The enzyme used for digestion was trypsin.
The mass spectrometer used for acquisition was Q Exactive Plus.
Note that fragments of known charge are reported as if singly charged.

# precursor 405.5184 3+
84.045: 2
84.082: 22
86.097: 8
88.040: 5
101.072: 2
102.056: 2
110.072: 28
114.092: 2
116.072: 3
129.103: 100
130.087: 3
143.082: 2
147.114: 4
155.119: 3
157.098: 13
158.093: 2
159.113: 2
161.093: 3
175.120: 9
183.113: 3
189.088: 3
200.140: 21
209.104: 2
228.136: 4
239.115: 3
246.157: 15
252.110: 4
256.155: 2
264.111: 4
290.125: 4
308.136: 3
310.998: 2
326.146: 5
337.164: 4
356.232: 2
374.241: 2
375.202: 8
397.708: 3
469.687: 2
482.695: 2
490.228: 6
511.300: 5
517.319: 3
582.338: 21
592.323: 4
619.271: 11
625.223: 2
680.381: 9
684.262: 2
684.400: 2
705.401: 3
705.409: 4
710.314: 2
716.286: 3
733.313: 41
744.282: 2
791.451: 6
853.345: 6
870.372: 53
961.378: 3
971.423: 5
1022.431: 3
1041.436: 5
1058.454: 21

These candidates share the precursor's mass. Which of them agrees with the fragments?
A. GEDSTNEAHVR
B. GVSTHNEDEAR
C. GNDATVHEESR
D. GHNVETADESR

B, GVSTHNEDEAR. Matched b and y ion counts: 1 for A, 10 for B, 1 for C and 1 for D.

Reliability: 99%
Ions assigned:
mz,ion
129.103,a2
870.372,y7
733.313,y6
110.072,imm H
1058.454,y9
246.157,y2
157.098,b2
619.271,y5
175.120,y1
375.202,y3
853.345,y7-17
490.228,y4
326.146,int(STH)
1041.436,y9-17
88.040,imm D
971.423,y8
252.110,int(HN)
308.136,int(STH-18)
716.286,y6-17
239.115,int(TH)
189.088,int(ST)
161.093,int(ST-28)
102.056,imm E
158.093,y1-17
84.045,imm E-18